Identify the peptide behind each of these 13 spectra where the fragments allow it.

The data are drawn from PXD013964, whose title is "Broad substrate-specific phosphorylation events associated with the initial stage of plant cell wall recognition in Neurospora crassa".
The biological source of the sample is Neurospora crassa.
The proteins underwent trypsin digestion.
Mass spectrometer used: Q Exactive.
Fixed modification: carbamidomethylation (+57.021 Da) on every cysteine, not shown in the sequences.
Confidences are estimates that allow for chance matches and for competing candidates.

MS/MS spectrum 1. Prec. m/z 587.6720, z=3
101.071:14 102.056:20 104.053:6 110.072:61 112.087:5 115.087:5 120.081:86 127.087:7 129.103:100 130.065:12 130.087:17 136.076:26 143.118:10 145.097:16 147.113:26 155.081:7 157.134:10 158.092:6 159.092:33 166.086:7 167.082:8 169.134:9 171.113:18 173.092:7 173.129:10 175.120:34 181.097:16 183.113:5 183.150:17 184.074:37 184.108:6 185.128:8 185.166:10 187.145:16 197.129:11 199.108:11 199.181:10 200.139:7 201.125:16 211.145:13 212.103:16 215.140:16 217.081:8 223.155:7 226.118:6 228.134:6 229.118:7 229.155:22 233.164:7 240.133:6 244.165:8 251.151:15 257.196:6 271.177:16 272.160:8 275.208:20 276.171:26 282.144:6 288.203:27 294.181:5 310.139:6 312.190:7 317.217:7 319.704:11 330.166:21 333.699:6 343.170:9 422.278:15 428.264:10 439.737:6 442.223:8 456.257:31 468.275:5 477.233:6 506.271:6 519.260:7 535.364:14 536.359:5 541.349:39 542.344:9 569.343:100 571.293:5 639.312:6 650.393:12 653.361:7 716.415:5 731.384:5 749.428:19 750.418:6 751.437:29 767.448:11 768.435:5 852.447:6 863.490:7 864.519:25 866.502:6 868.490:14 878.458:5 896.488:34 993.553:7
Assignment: GRELLPTEITDLFKK selected as M+1
P(correct): 0.99
Stretches of unproven order: G1-E3
Annotated peaks:
| m/z | ion |
|---|---|
| 102.056 | E immonium |
| 112.087 | R-NH3 immonium |
| 120.081 | F immonium |
| 129.103 | y1-H2O+ |
| 130.087 | y1-NH3+ |
| 147.113 | y1+ |
| 257.196 | y2-H2O+ |
| 275.208 | y2+ |
| 276.171 | b5-H2O++ |
| 294.181 | LPT-H2O internal |
| 312.190 | LPT internal |
| 330.166 | ITD internal |
| 333.699 | b6++ |
| 343.170 | b3+ |
| 422.278 | y3+ |
| 428.264 | a4+ |
| 439.737 | b8-H2O++ |
| 456.257 | b4+ |
| 477.233 | TDLF internal |
| 535.364 | y4+ |
| 541.349 | a5+ |
| 569.343 | b5+ |
| 650.393 | y5+ |
| 749.428 | b7-H2O+ |
| 750.418 | b7-NH3+ |
| 751.437 | y6+ |
| 767.448 | b7+ |
| 864.519 | y7+ |
| 868.490 | a8+ |
| 896.488 | b8+ |
| 993.553 | y8+ |

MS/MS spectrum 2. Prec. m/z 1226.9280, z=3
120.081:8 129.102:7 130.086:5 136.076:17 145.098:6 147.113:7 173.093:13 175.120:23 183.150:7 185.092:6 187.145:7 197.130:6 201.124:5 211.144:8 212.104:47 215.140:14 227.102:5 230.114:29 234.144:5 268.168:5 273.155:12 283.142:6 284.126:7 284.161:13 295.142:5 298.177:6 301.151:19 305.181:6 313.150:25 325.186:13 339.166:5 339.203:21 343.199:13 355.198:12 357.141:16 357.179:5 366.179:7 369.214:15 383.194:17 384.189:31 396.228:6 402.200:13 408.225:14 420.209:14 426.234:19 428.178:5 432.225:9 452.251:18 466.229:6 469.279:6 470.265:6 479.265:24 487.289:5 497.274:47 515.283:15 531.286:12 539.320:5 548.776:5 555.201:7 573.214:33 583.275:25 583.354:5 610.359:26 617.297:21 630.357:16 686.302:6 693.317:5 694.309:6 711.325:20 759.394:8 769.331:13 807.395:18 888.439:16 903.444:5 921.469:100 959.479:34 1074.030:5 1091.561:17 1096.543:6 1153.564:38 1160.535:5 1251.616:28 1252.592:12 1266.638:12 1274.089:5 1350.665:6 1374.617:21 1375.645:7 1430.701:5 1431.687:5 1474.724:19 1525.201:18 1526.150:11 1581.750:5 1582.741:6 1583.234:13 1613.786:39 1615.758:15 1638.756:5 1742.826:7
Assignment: ATGATLLSTLSDLN(deam)GDEKFEPSYLGHAEEVVQER selected as M+1
P(correct): 0.80
Could also be: ATGATLLSTLSDLNGDEKFEPSYLGHAEEVVQER selected as M+2 (0.10)
Either deamidation, or the instrument picked a heavier isotope.
Annotated peaks for the first candidate:
| m/z | ion |
|---|---|
| 120.081 | F immonium |
| 136.076 | Y immonium |
| 145.098 | a2+ |
| 173.093 | b2+ |
| 175.120 | y1+ |
| 212.104 | b3-H2O+ |
| 230.114 | b3+ |
| 273.155 | a4+ |
| 283.142 | b4-H2O+ |
| 301.151 | b4+ |
| 339.166 | VQE-H2O internal |
| 343.199 | GATL internal |
| 357.179 | VQE internal |
| 384.189 | b5-H2O+ |
| 402.200 | b5+ |
| 432.225 | y3+ |
| 487.289 | a6+ |
| 497.274 | b6-H2O+ |
| 515.283 | b6+ |
| 531.286 | y4+ |
| 548.776 | y9++ |
| 610.359 | b7-H2O+ |
| 630.357 | y5+ |
| 759.394 | y6+ |
| 807.395 | y14++ |
| 888.439 | y7+ |
| 959.479 | y8+ |
| 1074.030 | y18++ |
| 1096.543 | y9+ |
| 1153.564 | y10+ |
| 1266.638 | y11+ |
| 1274.089 | y22++ |
| 1431.687 | y25++ |
| 1613.786 | y14+ |
| 1742.826 | y15+ |

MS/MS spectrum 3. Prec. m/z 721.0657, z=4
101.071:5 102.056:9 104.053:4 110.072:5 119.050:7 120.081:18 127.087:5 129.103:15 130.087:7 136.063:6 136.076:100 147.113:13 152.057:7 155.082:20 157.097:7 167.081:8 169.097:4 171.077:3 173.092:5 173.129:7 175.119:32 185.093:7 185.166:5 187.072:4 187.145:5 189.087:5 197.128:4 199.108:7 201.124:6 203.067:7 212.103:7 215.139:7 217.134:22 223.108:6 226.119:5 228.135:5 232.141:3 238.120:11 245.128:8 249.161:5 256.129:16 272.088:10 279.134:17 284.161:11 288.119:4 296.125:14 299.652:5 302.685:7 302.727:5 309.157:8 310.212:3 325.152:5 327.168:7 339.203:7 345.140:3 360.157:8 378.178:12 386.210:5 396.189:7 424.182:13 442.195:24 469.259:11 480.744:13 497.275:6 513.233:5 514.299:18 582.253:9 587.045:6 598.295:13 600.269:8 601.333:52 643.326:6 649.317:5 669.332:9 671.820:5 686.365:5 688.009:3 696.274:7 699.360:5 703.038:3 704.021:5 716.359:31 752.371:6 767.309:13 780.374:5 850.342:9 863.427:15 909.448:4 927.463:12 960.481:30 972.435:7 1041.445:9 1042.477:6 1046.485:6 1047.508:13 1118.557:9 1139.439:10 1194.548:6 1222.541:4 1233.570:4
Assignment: RTQT(ph)EATSDSYPGTADASPFDSPLER selected as M+2
P(correct): 0.70
Could also be: RT(ph)QTEATSDSYPGTADASPFDSPLER selected as M+2 (0.30)
The doubt is over which residue is modified.
Annotated peaks for the first candidate:
| m/z | ion |
|---|---|
| 101.071 | Q immonium |
| 102.056 | E immonium |
| 120.081 | F immonium |
| 127.087 | PG-CO internal |
| 136.076 | Y immonium |
| 155.082 | PG internal |
| 157.097 | SP-CO internal |
| 167.081 | SP-H2O internal |
| 171.077 | TS-H2O internal |
| 173.092 | AT internal |
| 175.119 | y1+ |
| 185.093 | SP internal |
| 187.072 | AD internal |
| 189.087 | TS internal |
| 203.067 | SD internal |
| 217.134 | PF-CO internal |
| 238.120 | PGT-H2O internal |
| 245.128 | PF internal |
| 256.129 | PGT internal |
| 288.119 | TAD internal |
| 299.652 | b5-H3PO4++ |
| 327.168 | PGTA internal |
| 345.140 | GTAD internal |
| 360.157 | PFD internal |
| 386.210 | b3+ |
| 442.195 | PGTAD internal |
| 469.259 | b4-H3PO4+ |
| 480.744 | y8++ |
| 497.275 | y4-NH3+ |
| 513.233 | PGTADA internal |
| 514.299 | y4+ |
| 598.295 | b5-H3PO4+ |
| 601.333 | y5+ |
| 669.332 | b6-H3PO4+ |
| 696.274 | b5+ |
| 716.359 | y6+ |
| 767.309 | b6+ |
| 780.374 | y15++ |
| 850.342 | b7-H2O+ |
| 863.427 | y7+ |
| 960.481 | y8+ |
| 972.435 | b9-H3PO4+ |
| 1047.508 | y9+ |
| 1118.557 | y10+ |
| 1139.439 | b10-H2O+ |
| 1222.541 | b11-H3PO4+ |
| 1233.570 | y11+ |

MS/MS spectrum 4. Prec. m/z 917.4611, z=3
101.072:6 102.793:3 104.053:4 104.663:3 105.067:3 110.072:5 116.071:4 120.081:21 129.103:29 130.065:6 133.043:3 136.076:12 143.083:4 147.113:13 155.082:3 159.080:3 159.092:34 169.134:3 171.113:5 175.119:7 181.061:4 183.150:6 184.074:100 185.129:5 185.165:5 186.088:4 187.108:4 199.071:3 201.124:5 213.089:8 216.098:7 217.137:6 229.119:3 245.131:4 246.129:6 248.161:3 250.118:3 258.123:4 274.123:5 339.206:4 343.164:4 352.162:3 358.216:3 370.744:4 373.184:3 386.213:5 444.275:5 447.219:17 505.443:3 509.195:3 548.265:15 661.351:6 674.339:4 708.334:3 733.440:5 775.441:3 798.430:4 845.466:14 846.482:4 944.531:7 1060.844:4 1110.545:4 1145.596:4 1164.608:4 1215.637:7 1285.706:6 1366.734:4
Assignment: SQSTDPDYSLAWLGQGVVALLTGNEK selected as M+1
P(correct): 0.90
Stretches of unproven order: S1-Q2, S3-L13, G14-V17, A19-L20, G23-E25
Annotated peaks:
| m/z | ion |
|---|---|
| 101.072 | Q immonium |
| 129.103 | y1-H2O+ |
| 136.076 | Y immonium |
| 147.113 | y1+ |
| 159.092 | W immonium |
| 199.071 | b2-NH3+ |
| 216.098 | b2+ |
| 447.219 | y4+ |
| 548.265 | y5+ |
| 661.351 | y6+ |
| 845.466 | y8+ |
| 944.531 | y9+ |
| 1164.608 | y22-H2O++ |
| 1285.706 | y13+ |

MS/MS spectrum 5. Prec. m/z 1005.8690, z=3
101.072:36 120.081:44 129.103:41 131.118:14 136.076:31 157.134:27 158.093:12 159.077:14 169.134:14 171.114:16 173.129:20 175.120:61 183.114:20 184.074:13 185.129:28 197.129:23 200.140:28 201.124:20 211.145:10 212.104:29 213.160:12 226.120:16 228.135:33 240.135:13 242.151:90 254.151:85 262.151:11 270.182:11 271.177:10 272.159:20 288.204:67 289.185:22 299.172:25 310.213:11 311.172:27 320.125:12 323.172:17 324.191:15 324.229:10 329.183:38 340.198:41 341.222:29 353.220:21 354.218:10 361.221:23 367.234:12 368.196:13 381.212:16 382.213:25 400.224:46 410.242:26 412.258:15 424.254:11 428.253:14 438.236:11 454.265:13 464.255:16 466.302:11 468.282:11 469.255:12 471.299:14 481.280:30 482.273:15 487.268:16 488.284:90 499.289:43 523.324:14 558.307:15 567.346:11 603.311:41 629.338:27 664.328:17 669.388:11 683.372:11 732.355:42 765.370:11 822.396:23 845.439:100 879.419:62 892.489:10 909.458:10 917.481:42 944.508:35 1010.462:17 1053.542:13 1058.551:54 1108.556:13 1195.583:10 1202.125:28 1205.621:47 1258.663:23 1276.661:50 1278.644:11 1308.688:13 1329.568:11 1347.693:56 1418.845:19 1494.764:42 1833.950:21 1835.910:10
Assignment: ASIQVLGLQGVDPNKFAAFNVLEDAELR selected as M+1
P(correct): 0.99
Stretches of unproven order: A1-S2, G7-D12, P13-K15, A25-E26
Annotated peaks:
| m/z | ion |
|---|---|
| 101.072 | Q immonium |
| 120.081 | F immonium |
| 158.093 | y1-NH3+ |
| 159.077 | b2+ |
| 171.114 | LG internal |
| 173.129 | SI-CO internal |
| 175.120 | y1+ |
| 183.114 | SI-H2O internal |
| 200.140 | QV-CO internal |
| 201.124 | SI internal |
| 212.104 | PN internal |
| 213.160 | VL internal |
| 228.135 | QV internal |
| 242.151 | IQ internal |
| 254.151 | b3-H2O+ |
| 270.182 | VLG internal |
| 271.177 | y2-NH3+ |
| 272.159 | b3+ |
| 288.204 | y2+ |
| 299.172 | GLQ internal |
| 311.172 | SIQ-H2O internal |
| 329.183 | SIQ internal |
| 340.198 | PNK internal |
| 341.222 | IQV internal |
| 382.213 | b4-H2O+ |
| 400.224 | b4+ |
| 412.258 | LGLQ internal |
| 428.253 | SIQV internal |
| 481.280 | b5-H2O+ |
| 487.268 | PNKF internal |
| 488.284 | y4+ |
| 499.289 | b5+ |
| 558.307 | PNKFA internal |
| 603.311 | y5+ |
| 629.338 | PNKFAA internal |
| 732.355 | y6+ |
| 845.439 | y7+ |
| 917.481 | y16++ |
| 944.508 | y8+ |
| 1058.551 | y9+ |
| 1108.556 | y20-NH3++ |
| 1202.125 | y22++ |
| 1205.621 | y10+ |
| 1258.663 | y23++ |
| 1276.661 | y11+ |
| 1347.693 | y12+ |
| 1494.764 | y13+ |
| 1833.950 | y16+ |

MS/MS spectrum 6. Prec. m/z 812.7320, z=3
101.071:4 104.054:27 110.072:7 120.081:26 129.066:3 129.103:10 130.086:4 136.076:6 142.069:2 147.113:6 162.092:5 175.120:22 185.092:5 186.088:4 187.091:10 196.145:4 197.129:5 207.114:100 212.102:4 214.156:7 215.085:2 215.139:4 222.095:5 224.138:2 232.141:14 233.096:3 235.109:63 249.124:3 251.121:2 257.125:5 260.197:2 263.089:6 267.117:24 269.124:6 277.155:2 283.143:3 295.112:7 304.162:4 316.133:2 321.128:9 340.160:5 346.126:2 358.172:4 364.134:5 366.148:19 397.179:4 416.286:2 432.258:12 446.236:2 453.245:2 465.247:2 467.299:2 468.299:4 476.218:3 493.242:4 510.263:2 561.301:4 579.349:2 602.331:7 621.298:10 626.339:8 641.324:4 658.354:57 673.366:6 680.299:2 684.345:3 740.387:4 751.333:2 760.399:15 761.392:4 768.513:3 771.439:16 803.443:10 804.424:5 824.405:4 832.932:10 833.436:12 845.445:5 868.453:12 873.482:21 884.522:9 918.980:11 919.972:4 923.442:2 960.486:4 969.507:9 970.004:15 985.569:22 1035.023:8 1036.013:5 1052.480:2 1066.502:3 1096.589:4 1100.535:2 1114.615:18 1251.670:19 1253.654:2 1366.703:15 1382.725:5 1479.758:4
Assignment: SFMMTTAGQIDHETLLPEKER selected as M+2
P(correct): 0.99
Stretches of unproven order: S1-F2
Annotated peaks:
| m/z | ion |
|---|---|
| 101.071 | Q immonium |
| 104.054 | M immonium |
| 110.072 | H immonium |
| 120.081 | F immonium |
| 129.066 | AG internal |
| 175.120 | y1+ |
| 186.088 | GQ internal |
| 197.129 | TL-H2O internal |
| 207.114 | a2+ |
| 215.085 | MT-H2O internal |
| 215.139 | TL internal |
| 233.096 | MT internal |
| 235.109 | b2+ |
| 257.125 | AGQ internal |
| 263.089 | MM internal |
| 304.162 | y2+ |
| 346.126 | MMT-H2O internal |
| 358.172 | TAGQ internal |
| 364.134 | MMT internal |
| 366.148 | b3+ |
| 432.258 | y3+ |
| 561.301 | y4+ |
| 626.339 | y10++ |
| 641.324 | y5-NH3+ |
| 658.354 | y5+ |
| 740.387 | y12++ |
| 771.439 | y6+ |
| 804.424 | y13++ |
| 832.932 | y14++ |
| 833.436 | y14++ M+1 |
| 868.453 | y15++ |
| 884.522 | y7+ |
| 918.980 | y16++ |
| 960.486 | y17-H2O++ |
| 969.507 | y17++ |
| 970.004 | y17++ M+1 |
| 985.569 | y8+ |
| 1035.023 | y18++ |
| 1096.589 | y9-H2O+ |
| 1100.535 | y19++ |
| 1114.615 | y9+ |
| 1251.670 | y10+ |
| 1366.703 | y11+ |

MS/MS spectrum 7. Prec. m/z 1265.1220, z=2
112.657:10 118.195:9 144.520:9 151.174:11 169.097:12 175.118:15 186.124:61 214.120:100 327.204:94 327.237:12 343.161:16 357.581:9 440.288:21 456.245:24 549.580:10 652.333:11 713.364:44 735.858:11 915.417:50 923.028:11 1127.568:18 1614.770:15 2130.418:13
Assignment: NVLLNDIMGSVEDLVSDSSQHVR selected as M+2
P(correct): 0.45
Could also be: NVLLN(deam)DIMGSVEDLVSDSSQHVR selected as M+1 (0.40)
Either deamidation, or the instrument picked a heavier isotope.
Annotated peaks for the first candidate:
| m/z | ion |
|---|---|
| 175.118 | y1+ |
| 186.124 | a2+ |
| 214.120 | b2+ |
| 327.204 | b3+ |
| 343.161 | LND internal |
| 440.288 | b4+ |
| 456.245 | LLND internal |
| 652.333 | b6-NH3+ |
| 713.364 | y6+ |
| 735.858 | y13++ |
| 915.417 | y8+ |
| 1127.568 | y10+ |
| 1614.770 | y15+ |

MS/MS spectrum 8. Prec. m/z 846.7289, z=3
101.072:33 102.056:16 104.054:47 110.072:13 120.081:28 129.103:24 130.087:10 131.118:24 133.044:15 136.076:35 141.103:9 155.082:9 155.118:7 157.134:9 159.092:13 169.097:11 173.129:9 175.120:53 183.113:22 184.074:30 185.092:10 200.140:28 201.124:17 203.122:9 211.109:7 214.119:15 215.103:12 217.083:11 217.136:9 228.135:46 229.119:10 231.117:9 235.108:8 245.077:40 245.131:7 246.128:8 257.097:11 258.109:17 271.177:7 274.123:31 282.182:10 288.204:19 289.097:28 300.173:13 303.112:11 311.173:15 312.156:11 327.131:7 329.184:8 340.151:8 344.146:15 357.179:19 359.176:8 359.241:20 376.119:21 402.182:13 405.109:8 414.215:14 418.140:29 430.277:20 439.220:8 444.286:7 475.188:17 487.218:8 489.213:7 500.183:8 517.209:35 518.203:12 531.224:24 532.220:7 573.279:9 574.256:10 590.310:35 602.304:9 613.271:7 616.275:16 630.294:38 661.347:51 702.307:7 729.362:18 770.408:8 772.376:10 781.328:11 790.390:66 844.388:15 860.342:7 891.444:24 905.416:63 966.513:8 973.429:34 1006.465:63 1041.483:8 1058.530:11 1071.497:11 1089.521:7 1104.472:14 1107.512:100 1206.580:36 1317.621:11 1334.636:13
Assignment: ICQEVVDEMVQVTTDEACAAIR selected as M+1
P(correct): 0.99
Stretches of unproven order: I1-C2
Annotated peaks:
| m/z | ion |
|---|---|
| 101.072 | Q immonium |
| 102.056 | E immonium |
| 104.054 | M immonium |
| 133.044 | C(cam) immonium |
| 173.129 | VT-CO internal |
| 175.120 | y1+ |
| 183.113 | VT-H2O internal |
| 200.140 | VQ-CO internal |
| 201.124 | VT internal |
| 203.122 | MV-CO internal |
| 211.109 | EV-H2O internal |
| 215.103 | VD internal |
| 217.083 | TD internal |
| 228.135 | VQ internal |
| 229.119 | EV internal |
| 231.117 | MV internal |
| 245.077 | DE internal |
| 246.128 | a2+ |
| 258.109 | QE internal |
| 271.177 | y2-NH3+ |
| 274.123 | b2+ |
| 288.204 | y2+ |
| 289.097 | CQ internal |
| 303.112 | ACA internal |
| 311.173 | QVT-H2O internal |
| 329.184 | QVT internal |
| 344.146 | VDE internal |
| 357.179 | QEV internal |
| 359.176 | MVQ internal |
| 359.241 | y3+ |
| 376.119 | DEM internal |
| 402.182 | b3+ |
| 418.140 | CQE internal |
| 430.277 | y4+ |
| 475.188 | VDEM internal |
| 517.209 | CQEV internal |
| 531.224 | b4+ |
| 573.279 | y5-NH3+ |
| 590.310 | y5+ |
| 613.271 | b5-NH3+ |
| 630.294 | b5+ |
| 661.347 | y6+ |
| 729.362 | b6+ |
| 772.376 | y7-H2O+ |
| 790.390 | y7+ |
| 844.388 | b7+ |
| 905.416 | y8+ |
| 973.429 | b8+ |
| 1006.465 | y9+ |
| 1104.472 | b9+ |
| 1107.512 | y10+ |
| 1206.580 | y11+ |
| 1317.621 | y12-NH3+ |
| 1334.636 | y12+ |

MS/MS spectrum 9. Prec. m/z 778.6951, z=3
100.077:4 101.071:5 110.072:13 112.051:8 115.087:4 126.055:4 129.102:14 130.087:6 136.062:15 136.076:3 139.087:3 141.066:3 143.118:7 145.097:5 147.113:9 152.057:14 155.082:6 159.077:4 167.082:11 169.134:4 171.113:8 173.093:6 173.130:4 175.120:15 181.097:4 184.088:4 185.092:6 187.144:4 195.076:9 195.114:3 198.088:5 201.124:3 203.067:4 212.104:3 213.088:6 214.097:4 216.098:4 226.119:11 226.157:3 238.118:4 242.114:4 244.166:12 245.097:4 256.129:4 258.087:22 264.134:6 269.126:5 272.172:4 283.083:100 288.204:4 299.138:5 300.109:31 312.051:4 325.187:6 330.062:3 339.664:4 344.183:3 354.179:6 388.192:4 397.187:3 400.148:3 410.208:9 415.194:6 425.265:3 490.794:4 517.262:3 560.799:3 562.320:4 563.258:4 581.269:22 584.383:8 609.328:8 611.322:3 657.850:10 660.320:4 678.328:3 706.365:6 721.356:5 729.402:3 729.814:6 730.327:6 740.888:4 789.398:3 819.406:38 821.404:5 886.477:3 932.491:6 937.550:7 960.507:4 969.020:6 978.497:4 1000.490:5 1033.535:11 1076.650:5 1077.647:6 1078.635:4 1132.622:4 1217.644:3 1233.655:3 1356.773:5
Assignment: ATT(ph)GTGTGSASQTVTIPCHHIR selected as M+1
P(correct): 0.25
Could also be: ATTGT(ph)GTGSASQTVTIPCHHIR selected as M+1 (0.25); ATTGTGTGSAS(ph)QTVTIPCHHIR selected as M+1 (0.15); ATTGTGT(ph)GSASQTVTIPCHHIR selected as M+1 (0.10)
The doubt is over which residue is modified.
Annotated peaks for the first candidate:
| m/z | ion |
|---|---|
| 101.071 | Q immonium |
| 110.072 | H immonium |
| 145.097 | a2+ |
| 155.082 | b2-H2O+ |
| 173.093 | b2+ |
| 175.120 | y1+ |
| 256.129 | b3-H3PO4+ |
| 288.204 | y2+ |
| 410.208 | y6++ |
| 425.265 | y3+ |
| 562.320 | y4+ |
| 819.406 | y6+ |
| 932.491 | y7+ |
| 1033.535 | y8+ |
| 1132.622 | y9+ |
| 1233.655 | y10+ |

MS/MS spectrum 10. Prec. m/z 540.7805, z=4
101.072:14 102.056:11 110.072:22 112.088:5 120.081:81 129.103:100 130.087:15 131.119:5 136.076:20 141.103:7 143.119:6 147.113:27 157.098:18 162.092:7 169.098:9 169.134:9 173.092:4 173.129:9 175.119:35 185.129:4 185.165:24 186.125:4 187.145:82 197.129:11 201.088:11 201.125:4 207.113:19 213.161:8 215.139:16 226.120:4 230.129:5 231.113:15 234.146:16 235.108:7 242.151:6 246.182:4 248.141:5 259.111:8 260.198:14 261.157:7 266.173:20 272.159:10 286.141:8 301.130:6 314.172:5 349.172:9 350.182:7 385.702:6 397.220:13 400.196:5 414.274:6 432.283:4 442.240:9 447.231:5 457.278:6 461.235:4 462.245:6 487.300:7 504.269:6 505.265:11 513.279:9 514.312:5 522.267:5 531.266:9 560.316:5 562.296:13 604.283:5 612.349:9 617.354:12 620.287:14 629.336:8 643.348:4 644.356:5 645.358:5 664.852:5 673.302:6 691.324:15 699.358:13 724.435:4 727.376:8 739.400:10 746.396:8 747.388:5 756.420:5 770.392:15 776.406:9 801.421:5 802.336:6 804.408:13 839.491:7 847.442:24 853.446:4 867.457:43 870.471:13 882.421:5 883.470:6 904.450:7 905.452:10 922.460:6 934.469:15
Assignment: QRDIVDGKDSQILAN(deam)GVDSK selected as M+1
P(correct): 0.90
Stretches of unproven order: Q1-D3, G7-I12, G16-V17
Annotated peaks:
| m/z | ion |
|---|---|
| 101.072 | a1+ |
| 112.088 | R-NH3 immonium |
| 129.103 | y1-H2O+ |
| 130.087 | y1-NH3+ |
| 147.113 | y1+ |
| 234.146 | y2+ |
| 248.141 | b4-H2O++ |
| 349.172 | y3+ |
| 400.196 | b3+ |
| 505.265 | y5+ |
| 513.279 | b4+ |
| 612.349 | b5+ |
| 620.287 | y6+ |
| 691.324 | y7+ |
| 727.376 | b6+ |
| 804.408 | y8+ |
| 847.442 | b16-H2O++ |

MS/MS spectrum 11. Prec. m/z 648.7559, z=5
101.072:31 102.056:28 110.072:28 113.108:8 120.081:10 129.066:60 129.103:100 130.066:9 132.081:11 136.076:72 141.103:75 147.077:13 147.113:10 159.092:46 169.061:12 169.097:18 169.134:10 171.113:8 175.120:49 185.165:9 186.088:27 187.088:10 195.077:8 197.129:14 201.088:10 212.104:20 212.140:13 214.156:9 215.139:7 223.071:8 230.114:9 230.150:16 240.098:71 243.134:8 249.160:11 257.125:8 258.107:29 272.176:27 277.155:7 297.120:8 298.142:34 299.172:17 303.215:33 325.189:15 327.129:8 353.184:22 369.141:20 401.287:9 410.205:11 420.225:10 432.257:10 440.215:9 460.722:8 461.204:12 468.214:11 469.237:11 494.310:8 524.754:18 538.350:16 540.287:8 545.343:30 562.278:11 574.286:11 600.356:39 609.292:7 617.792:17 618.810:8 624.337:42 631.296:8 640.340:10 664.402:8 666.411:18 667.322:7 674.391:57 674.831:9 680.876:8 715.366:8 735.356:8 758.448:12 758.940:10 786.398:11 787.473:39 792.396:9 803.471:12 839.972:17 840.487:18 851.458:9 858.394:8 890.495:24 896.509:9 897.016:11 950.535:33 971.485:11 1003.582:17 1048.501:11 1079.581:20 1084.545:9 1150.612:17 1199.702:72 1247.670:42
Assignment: IWAFHHIEQGQVIYSTKPVISHQHLIR selected as M+2
P(correct): 0.80
Could also be: IWAFHHIEQ(deam)GQVIYSTKPVISHQHLIR selected as M+1 (0.10); IWAFHHIEQGQ(deam)VIYSTKPVISHQHLIR selected as M+1 (0.10)
Either deamidation, or the instrument picked a heavier isotope.
Annotated peaks for the first candidate:
| m/z | ion |
|---|---|
| 101.072 | Q immonium |
| 102.056 | E immonium |
| 110.072 | H immonium |
| 120.081 | F immonium |
| 136.076 | Y immonium |
| 159.092 | W immonium |
| 175.120 | y1+ |
| 272.176 | a2+ |
| 325.189 | y5-NH3++ |
| 401.287 | y3+ |
| 538.350 | y4+ |
| 600.356 | y10++ |
| 664.402 | y11++ |
| 666.411 | y5+ |
| 715.366 | b12-NH3++ |
| 758.448 | y13++ |
| 792.396 | b6+ |
| 803.471 | y6+ |
| 839.972 | y14++ |
| 890.495 | y7+ |
| 896.509 | y15++ |
| 897.016 | y15++ M+1 |
| 1003.582 | y8+ |
| 1199.702 | y10+ |

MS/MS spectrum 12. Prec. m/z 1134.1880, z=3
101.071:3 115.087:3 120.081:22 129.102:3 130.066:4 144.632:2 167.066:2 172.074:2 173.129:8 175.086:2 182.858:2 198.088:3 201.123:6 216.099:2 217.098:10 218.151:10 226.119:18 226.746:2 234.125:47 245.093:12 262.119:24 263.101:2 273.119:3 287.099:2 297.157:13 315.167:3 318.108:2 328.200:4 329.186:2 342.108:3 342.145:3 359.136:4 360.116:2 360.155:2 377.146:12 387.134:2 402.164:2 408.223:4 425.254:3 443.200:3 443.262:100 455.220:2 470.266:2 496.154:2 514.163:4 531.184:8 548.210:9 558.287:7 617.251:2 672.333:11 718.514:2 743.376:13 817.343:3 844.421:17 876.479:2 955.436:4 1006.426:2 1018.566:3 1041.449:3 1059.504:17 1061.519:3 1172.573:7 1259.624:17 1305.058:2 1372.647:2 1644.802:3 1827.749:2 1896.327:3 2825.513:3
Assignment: NFDNGPSGSNEGHQNLSGQSISLSQTANDPQAK selected as M+1
P(correct): 0.75
Could also be: NFDNGPSGSNEGHQN(deam)LSGQSISLSQTANDPQAK (0.05)
Either deamidation, or the instrument picked a heavier isotope.
Annotated peaks for the first candidate:
| m/z | ion |
|---|---|
| 101.071 | Q immonium |
| 120.081 | F immonium |
| 129.102 | y1-H2O+ |
| 198.088 | QS-H2O internal |
| 201.123 | y2-NH3+ |
| 216.099 | QS internal |
| 218.151 | y2+ |
| 226.119 | PQ internal |
| 234.125 | a2+ |
| 245.093 | b2-NH3+ |
| 262.119 | b2+ |
| 263.101 | FD internal |
| 273.119 | SGQ internal |
| 287.099 | DNG internal |
| 297.157 | PQA internal |
| 315.167 | NLS internal |
| 328.200 | y3-H2O+ |
| 329.186 | y3-NH3+ |
| 359.136 | b3-H2O+ |
| 360.116 | b3-NH3+ |
| 377.146 | b3+ |
| 402.164 | TAND internal |
| 425.254 | y4-H2O+ |
| 443.262 | y4+ |
| 531.184 | b5-NH3+ |
| 548.210 | b5+ |
| 558.287 | y5+ |
| 672.333 | y6+ |
| 743.376 | y7+ |
| 844.421 | y8+ |
| 955.436 | y9-NH3+ |
| 1059.504 | y10+ |
| 1172.573 | y11+ |
| 1259.624 | y12+ |
| 1644.802 | y16+ |

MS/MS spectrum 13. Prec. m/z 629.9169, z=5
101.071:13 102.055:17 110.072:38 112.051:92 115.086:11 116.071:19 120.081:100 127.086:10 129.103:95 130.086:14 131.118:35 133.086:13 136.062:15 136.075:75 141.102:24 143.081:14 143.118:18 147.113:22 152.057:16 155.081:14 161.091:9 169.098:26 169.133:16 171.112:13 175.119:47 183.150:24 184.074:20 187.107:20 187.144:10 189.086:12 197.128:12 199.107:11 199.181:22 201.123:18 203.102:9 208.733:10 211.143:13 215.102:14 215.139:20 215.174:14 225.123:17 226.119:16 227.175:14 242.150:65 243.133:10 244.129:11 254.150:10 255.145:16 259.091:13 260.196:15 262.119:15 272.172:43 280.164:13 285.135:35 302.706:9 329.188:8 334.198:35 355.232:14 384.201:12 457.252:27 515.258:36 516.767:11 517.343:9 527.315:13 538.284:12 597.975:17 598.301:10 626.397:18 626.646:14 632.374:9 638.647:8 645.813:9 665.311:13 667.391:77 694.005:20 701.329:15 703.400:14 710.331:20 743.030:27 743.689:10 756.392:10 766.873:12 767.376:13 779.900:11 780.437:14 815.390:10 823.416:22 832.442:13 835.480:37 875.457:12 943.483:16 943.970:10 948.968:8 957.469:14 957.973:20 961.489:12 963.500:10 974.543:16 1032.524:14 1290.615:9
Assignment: KSS(ph)RVTDFPTEDDRPSLPVTPAPIQGPR selected as M+2
P(correct): 0.45
Could also be: KS(ph)SRVTDFPTEDDRPSLPVTPAPIQGPR selected as M+2 (0.20); KSSRVT(ph)DFPTEDDRPSLPVTPAPIQGPR selected as M+2 (0.20)
The doubt is over which residue is modified.
Annotated peaks for the first candidate:
| m/z | ion |
|---|---|
| 101.071 | Q immonium |
| 102.055 | E immonium |
| 120.081 | F immonium |
| 143.081 | b3-H3PO4++ |
| 175.119 | y1+ |
| 199.107 | b2-NH3+ |
| 255.145 | y2-NH3+ |
| 272.172 | y2+ |
| 334.198 | y6++ |
| 457.252 | y4+ |
| 667.391 | y6+ |
| 835.480 | y8+ |
| 957.469 | b17-H3PO4++ |
| 957.973 | b17-H3PO4++ M+1 |